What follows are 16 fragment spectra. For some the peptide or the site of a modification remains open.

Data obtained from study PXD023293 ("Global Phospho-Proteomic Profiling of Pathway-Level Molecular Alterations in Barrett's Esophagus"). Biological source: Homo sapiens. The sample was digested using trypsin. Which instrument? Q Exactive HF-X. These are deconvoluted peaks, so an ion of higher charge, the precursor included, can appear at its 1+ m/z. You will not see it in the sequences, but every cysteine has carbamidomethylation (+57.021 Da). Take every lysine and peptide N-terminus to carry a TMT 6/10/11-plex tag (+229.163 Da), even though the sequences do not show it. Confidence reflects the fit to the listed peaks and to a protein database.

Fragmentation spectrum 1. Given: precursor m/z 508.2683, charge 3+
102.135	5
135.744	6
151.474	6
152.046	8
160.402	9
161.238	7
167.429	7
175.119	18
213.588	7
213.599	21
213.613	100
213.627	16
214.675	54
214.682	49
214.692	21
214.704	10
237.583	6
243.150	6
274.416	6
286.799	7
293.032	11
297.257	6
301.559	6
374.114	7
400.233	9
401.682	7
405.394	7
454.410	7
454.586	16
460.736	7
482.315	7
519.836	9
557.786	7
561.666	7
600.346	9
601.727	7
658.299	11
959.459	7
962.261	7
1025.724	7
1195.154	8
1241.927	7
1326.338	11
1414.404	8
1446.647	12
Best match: none found

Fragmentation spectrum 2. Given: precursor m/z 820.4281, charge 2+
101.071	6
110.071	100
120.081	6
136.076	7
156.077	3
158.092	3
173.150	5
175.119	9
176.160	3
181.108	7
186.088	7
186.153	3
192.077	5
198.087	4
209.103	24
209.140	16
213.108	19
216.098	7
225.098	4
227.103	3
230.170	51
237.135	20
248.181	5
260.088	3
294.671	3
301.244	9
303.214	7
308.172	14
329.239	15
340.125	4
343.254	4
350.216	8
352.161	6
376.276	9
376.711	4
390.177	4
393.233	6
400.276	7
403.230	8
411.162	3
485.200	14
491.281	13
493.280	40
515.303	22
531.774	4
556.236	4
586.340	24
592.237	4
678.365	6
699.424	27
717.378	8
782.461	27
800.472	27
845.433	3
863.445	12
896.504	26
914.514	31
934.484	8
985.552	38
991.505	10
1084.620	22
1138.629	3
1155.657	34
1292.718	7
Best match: not identified

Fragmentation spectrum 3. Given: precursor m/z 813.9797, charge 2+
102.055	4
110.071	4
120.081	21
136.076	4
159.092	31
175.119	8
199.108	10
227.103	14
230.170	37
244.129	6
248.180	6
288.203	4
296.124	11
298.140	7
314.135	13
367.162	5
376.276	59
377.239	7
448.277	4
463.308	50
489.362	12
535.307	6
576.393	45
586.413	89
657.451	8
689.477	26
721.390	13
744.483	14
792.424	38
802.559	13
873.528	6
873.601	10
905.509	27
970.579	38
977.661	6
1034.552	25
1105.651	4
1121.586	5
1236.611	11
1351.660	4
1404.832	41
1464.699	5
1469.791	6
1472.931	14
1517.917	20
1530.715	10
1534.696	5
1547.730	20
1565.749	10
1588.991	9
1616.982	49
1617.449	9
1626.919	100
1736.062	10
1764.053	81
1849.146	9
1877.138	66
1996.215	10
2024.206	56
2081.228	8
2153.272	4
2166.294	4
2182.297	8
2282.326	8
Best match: no peptide assigned

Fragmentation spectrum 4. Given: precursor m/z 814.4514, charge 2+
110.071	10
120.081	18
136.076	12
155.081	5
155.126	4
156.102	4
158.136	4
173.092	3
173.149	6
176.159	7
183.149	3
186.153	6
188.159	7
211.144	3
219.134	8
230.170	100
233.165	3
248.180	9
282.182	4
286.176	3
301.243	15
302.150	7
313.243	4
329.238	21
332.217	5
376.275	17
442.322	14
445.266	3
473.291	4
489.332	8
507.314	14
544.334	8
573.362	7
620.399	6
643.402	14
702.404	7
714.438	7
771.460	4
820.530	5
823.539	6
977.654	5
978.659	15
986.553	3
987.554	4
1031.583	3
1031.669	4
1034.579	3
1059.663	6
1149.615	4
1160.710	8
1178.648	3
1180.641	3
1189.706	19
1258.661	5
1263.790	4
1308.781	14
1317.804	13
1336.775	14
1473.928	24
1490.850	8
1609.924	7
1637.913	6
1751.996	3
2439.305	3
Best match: no peptide assigned

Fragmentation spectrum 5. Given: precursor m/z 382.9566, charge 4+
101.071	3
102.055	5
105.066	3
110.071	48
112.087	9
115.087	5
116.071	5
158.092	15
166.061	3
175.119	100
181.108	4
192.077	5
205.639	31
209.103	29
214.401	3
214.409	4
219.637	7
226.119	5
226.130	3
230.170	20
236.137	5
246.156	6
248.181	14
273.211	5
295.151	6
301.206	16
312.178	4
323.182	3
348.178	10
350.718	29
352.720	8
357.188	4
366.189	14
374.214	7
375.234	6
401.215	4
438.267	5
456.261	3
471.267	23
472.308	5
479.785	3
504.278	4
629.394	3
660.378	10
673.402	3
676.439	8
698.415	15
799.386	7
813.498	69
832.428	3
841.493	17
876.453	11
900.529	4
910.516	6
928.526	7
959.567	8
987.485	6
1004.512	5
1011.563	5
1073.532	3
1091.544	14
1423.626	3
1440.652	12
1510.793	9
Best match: AHSVPSDSRTSR (very low)
Fragment matches: 110.071 (Imm-H); 112.087 (Imm-R-NH3); 158.092 (y1-NH3); 175.119 (y1); 219.637 (b2++); 230.170 (intact tag); 273.211 (a1); 301.206 (b1); 438.267 (b2); 987.485 (y9-NH3); 1004.512 (y9); 1073.532 (y10-H2O); 1091.544 (y10)

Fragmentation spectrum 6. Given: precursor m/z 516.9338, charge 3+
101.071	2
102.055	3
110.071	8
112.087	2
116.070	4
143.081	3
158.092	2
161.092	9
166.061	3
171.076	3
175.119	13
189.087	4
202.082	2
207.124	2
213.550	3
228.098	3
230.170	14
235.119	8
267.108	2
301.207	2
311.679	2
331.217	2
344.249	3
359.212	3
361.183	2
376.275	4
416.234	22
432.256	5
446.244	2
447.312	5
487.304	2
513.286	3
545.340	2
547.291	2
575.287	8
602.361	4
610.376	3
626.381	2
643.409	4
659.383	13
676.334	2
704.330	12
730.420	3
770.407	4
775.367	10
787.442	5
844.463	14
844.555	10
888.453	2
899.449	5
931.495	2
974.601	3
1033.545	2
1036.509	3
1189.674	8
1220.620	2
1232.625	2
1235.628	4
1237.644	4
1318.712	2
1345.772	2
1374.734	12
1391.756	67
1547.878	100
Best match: no confident match

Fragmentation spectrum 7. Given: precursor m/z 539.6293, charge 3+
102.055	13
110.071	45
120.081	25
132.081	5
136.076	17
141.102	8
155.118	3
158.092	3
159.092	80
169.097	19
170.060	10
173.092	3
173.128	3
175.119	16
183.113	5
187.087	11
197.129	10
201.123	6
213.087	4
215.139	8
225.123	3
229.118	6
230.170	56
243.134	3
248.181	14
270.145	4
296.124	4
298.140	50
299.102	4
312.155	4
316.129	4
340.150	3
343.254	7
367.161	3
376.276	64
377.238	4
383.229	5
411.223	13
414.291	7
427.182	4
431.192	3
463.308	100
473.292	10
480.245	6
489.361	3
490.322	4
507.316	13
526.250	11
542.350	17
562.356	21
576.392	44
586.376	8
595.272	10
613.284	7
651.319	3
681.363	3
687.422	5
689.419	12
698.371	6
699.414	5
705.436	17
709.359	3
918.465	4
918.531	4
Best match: unidentified

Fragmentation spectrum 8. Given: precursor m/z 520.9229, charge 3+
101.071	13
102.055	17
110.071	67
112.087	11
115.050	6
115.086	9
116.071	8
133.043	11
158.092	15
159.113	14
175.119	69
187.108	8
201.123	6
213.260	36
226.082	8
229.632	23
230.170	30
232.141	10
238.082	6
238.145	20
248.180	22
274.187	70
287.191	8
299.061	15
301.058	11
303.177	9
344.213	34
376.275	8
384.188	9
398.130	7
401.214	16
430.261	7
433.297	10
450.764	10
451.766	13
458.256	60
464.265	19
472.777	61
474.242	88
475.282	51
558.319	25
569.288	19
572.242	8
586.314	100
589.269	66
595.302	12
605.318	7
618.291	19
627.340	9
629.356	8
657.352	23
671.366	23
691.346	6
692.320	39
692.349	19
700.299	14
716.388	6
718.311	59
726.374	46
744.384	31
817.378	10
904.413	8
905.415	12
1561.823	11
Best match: GPAMAWEGEPMR (moderate)
Fragment matches: 102.055 (Imm-E); 112.087 (Imm-R-NH3); 158.092 (y1-NH3); 175.119 (y1); 230.170 (intact tag); 287.191 (b1); 558.319 (a4); 572.242 (y5-NH3); 586.314 (b4); 589.269 (y5); 629.356 (a5); 657.352 (b5); 700.299 (y6-H2O); 718.311 (y6)

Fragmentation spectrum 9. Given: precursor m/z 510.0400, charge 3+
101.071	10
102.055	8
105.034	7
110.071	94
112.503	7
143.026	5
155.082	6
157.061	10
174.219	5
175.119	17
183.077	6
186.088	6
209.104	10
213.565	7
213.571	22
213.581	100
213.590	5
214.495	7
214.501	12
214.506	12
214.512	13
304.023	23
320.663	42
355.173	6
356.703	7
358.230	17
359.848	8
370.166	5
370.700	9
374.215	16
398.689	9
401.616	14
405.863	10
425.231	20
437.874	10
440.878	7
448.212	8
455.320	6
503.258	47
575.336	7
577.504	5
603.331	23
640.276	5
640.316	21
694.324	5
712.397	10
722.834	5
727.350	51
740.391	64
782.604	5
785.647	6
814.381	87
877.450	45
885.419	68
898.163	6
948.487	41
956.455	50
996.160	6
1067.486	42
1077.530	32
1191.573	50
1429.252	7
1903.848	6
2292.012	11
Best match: unassigned

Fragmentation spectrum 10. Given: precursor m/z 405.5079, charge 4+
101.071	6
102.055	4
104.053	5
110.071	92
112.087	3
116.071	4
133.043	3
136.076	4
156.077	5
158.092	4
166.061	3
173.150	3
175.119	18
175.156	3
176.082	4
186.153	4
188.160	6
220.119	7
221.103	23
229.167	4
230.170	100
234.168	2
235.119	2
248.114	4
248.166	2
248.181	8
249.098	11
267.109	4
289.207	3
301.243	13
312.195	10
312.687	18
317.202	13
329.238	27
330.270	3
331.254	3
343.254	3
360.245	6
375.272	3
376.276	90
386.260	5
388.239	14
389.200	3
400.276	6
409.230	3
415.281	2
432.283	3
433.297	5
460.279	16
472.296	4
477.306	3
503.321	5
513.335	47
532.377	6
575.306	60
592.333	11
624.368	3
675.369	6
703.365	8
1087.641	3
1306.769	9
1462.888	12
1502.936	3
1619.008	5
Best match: LEKEERK (moderate); or IKEEEKR (very low)
The evidence is split between these peptides.
Fragment matches, assuming the first: 102.055 (Imm-E); 112.087 (Imm-R-NH3); 230.170 (intact tag); 343.254 (b1); 376.276 (y1); 415.281 (b3++); 472.296 (b2); 532.377 (y2); 1087.641 (b5); 1619.008 (prec)

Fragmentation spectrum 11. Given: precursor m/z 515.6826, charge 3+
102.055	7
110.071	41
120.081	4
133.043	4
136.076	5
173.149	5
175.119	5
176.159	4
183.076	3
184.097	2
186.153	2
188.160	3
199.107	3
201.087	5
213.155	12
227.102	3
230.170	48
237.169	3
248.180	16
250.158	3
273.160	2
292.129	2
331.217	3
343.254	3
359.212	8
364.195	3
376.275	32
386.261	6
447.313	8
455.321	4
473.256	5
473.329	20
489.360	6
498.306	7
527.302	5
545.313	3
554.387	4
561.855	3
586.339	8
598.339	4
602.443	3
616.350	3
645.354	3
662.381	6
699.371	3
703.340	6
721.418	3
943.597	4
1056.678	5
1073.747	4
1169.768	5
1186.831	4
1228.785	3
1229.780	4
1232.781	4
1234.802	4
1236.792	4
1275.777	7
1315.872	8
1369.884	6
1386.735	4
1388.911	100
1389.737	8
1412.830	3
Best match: EINKLLK (very low); or ELNKILK (very low); or EINKILK (very low)
These differ only by I and L, which have the same mass.
Fragment matches, assuming the first: 102.055 (Imm-E); 230.170 (intact tag); 331.217 (a1); 359.212 (b1); 376.275 (y1); 489.360 (y2); 586.339 (b3); 602.443 (y3); 943.597 (b4); 1056.678 (b5); 1073.747 (y5); 1169.768 (b6); 1186.831 (y6)

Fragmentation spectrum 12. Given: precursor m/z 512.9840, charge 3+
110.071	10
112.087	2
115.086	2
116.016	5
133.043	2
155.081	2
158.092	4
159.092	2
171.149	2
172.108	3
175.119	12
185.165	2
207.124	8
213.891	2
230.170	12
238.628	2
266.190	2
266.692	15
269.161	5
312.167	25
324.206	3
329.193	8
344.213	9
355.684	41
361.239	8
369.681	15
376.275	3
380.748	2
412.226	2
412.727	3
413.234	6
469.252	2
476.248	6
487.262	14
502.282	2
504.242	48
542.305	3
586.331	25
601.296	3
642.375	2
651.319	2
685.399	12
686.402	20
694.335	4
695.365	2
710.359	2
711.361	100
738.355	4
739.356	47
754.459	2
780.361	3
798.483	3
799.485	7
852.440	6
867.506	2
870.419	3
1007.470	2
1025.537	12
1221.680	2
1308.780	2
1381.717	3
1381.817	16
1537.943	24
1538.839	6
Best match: unassigned

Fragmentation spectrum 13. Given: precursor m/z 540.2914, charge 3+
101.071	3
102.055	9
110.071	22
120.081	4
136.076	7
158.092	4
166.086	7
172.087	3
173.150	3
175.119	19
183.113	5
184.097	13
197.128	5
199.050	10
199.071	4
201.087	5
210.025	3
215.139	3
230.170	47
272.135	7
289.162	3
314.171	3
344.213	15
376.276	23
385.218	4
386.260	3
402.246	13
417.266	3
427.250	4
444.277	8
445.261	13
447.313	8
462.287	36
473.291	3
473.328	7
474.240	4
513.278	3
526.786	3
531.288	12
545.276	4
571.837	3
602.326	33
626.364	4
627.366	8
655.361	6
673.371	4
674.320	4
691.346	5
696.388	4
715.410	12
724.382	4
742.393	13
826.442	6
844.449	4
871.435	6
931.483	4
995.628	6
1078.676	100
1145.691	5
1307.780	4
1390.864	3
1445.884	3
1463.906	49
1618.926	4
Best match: none found

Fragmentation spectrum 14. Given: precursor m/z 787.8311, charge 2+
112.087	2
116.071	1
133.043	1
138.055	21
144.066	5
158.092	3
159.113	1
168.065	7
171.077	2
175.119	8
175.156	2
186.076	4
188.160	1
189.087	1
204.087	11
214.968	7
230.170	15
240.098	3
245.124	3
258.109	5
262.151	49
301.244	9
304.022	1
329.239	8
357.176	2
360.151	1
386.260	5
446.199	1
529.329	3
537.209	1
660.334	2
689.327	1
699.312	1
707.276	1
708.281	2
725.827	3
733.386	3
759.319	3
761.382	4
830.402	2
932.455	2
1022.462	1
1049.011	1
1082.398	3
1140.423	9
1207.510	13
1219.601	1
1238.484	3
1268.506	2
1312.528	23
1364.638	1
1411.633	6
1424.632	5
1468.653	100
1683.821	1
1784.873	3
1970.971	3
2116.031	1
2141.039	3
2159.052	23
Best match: unassigned

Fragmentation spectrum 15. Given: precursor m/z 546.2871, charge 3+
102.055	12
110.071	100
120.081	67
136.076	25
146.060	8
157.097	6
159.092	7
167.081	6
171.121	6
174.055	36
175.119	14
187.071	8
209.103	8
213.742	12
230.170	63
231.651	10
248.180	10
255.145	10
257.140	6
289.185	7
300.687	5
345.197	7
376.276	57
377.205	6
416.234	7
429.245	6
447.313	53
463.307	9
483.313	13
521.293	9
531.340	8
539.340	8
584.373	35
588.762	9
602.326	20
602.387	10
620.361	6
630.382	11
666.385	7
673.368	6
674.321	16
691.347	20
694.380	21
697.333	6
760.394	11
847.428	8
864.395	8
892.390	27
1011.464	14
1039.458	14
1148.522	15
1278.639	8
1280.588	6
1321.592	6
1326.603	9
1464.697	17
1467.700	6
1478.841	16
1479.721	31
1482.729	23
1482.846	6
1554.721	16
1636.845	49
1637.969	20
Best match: no peptide assigned

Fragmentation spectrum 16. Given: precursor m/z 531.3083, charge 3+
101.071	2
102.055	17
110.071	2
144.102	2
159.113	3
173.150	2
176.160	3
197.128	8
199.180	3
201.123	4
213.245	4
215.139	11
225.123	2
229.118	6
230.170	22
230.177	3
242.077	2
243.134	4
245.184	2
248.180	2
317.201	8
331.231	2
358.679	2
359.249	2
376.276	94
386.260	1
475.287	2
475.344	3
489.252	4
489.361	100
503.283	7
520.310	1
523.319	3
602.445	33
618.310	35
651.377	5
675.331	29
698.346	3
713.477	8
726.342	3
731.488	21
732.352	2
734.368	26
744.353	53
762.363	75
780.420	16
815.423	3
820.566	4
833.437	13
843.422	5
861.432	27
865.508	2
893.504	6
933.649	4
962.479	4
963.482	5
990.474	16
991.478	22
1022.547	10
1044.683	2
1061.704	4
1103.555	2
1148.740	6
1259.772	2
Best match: no peptide assigned